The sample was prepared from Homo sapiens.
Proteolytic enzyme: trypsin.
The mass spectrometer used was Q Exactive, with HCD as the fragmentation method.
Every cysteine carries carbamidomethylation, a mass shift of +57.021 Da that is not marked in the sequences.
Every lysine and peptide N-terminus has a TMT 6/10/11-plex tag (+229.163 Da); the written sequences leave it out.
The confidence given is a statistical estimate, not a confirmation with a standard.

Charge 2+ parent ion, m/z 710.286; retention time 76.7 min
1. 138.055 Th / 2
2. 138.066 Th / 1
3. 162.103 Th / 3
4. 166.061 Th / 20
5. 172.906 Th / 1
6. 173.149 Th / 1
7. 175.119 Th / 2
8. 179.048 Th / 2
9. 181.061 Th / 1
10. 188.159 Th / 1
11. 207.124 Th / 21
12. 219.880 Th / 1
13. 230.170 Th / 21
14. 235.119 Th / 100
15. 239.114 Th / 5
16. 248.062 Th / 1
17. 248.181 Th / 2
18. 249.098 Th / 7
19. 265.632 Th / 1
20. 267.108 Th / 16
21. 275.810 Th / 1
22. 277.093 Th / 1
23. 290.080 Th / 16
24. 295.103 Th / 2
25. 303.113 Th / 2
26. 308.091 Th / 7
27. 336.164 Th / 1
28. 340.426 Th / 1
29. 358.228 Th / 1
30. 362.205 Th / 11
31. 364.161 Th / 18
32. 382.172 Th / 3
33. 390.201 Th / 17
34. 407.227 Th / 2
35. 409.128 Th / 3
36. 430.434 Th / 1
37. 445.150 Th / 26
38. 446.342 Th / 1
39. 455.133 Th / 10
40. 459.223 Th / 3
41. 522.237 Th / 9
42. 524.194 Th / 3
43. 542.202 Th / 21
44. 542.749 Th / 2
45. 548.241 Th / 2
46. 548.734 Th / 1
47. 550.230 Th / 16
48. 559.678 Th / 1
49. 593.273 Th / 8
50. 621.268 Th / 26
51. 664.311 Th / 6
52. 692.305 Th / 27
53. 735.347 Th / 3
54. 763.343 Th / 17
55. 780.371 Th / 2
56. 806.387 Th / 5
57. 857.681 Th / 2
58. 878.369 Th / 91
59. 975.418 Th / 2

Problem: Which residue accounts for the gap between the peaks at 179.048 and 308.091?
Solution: The match is glutamate (E): gap 129.043, residue mass 129.043.

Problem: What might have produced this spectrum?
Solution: CCAAADPHEC (prob. 0.99)

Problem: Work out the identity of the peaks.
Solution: y1 179.048, internal-PH-CO 207.124, cleaved tag 230.170, internal-PH 235.119, internal-HE-CO 239.114, internal-HE-H2O 249.098, internal-HE 267.108, y2-H2O 290.080, internal-CAA 303.113, y2 308.091, a1 362.205, internal-PHE 364.161, b1 390.201, y3 445.150, a2 522.237, y4-H2O 524.194, y4 542.202, b2 550.230, a3 593.273, b3 621.268, a4 664.311, b4 692.305, a5 735.347, b5 763.343, b6 878.369, b7 975.418